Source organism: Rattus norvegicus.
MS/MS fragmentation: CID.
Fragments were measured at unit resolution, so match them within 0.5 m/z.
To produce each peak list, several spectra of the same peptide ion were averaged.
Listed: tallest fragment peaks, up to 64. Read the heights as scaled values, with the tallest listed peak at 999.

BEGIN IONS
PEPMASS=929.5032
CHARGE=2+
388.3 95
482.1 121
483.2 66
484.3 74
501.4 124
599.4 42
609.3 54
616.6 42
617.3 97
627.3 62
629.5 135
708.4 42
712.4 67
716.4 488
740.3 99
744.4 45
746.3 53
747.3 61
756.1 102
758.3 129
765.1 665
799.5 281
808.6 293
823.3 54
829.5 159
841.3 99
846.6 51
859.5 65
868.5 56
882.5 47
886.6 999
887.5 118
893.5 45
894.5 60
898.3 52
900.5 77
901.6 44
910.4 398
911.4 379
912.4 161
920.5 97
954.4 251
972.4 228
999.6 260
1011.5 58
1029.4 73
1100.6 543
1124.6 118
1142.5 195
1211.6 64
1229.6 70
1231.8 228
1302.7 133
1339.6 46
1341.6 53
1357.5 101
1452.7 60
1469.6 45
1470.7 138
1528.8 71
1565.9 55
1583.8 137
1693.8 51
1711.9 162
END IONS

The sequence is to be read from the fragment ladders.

The precursor at m/z 929.5032, charge 2+, has a neutral mass of 1856.992 Da.

Stepping through the y ions from the C-terminus, beginning from water plus a proton (19.018):
y 388.3: +369.3 = a gap of unknown composition
y 501.4: +113.1 = L/I
y 629.5: +128.1 = K/Q
y 716.4: +86.9 = S
y 829.5: +113.1 = L/I
y 886.6: +57.1 = G
y 999.6: +113.0 = L/I
y 1100.6: +101.0 = T
y 1231.8: +131.2 = M
y 1302.7: +70.9 = A
y 1528.8: +226.1 = possibly E + P, or L/I + L/I
Mass difference, last y ion to MH+: 329.2 = a gap of unknown composition

From the N-terminus, the b series, with one proton (1.007) as its origin:
b 627.3: +626.3 = a gap of unknown composition
b 758.3: +131.0 = M
b 859.5: +101.2 = T
b 972.4: +112.9 = L/I
b 1029.4: +57.0 = G
b 1142.5: +113.1 = L/I
b 1229.6: +87.1 = S
b 1357.5: +127.9 = K/Q
b 1470.7: +113.2 = L/I
b 1583.8: +113.1 = L/I
b 1711.9: +128.1 = K/Q
Spacing between the final b ion and MH+ minus water: 128.1 = K/Q

Putting the steps together: [gap 329.2][gap 226.1]AMTLGLS(K/Q)LL(K/Q)(K/Q). This is not a full sequence. Mass does not tell L from I, so L stands for either.

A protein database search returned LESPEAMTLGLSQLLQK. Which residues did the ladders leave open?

LES accounts for the 329.2 gap (calc. 329.159).
PE accounts for the 226.1 gap (calc. 226.095).
The peptide's calculated mass is 1856.992 Da.

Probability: 99%
Ion assignments: y3 (388.3), y4-NH3 (484.3), y4 (501.4), a6 (599.4), b6-H2O (609.3), b6 (627.3), y5 (629.5), y6 (716.4), b7-H2O (740.3), y14-H2O++ (756.1), b7 (758.3), y14++ (765.1), y15-H2O++ (799.5), y15++ (808.6), y7 (829.5), b8-H2O (841.3), b8 (859.5), y8-H2O (868.5), y8 (886.6), y8 13C (887.5), prec-H2O++ (920.5), b9-H2O (954.4), b9 (972.4), y9 (999.6), b10-H2O (1011.5), b10 (1029.4), y10 (1100.6), b11-H2O (1124.6), b11 (1142.5), b12-H2O (1211.6), b12 (1229.6), y11 (1231.8), y12 (1302.7), b13-H2O (1339.6), b13 (1357.5), b14-H2O (1452.7), b14 (1470.7), y14 (1528.8), b15-H2O (1565.9), b15 (1583.8), b16-H2O (1693.8), b16 (1711.9)